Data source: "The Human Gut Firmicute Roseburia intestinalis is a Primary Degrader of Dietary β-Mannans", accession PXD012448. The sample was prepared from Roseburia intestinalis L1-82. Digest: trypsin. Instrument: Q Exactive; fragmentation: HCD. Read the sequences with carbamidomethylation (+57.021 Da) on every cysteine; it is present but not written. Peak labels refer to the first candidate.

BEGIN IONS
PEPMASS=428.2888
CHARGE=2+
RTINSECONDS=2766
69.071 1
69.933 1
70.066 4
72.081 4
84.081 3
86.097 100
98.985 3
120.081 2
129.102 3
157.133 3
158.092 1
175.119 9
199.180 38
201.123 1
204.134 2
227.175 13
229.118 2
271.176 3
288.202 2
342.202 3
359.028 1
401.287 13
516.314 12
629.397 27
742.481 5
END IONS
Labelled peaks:
| m/z | ion |
|---|---|
| 175.119 | y1 +R |
| 288.202 | y2 +L |
| 401.287 | y3 +I |
| 516.314 | y4 +D |
| 629.397 | y5 +I |
| 742.481 | y6 +L |
| 227.175 | b2 +LL |
| 158.092 | y1-NH3 |
| 271.176 | y2-NH3 |
| 199.180 | a2 |
| 201.123 | internal-ID-CO |
| 229.118 | internal-ID |
| 342.202 | internal-LID |
| 86.097 | immonium L/I |
Ranking:
- LLIDILR (0.98)
Mods: none; Elemental formula: C40H74N10O10; Precursor error: +4.8 ppm; Matched intensity: 90%; Cleavages seen: 6 of 6; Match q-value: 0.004; Species: Roseburia intestinalis; Observed mass: 854.563 Da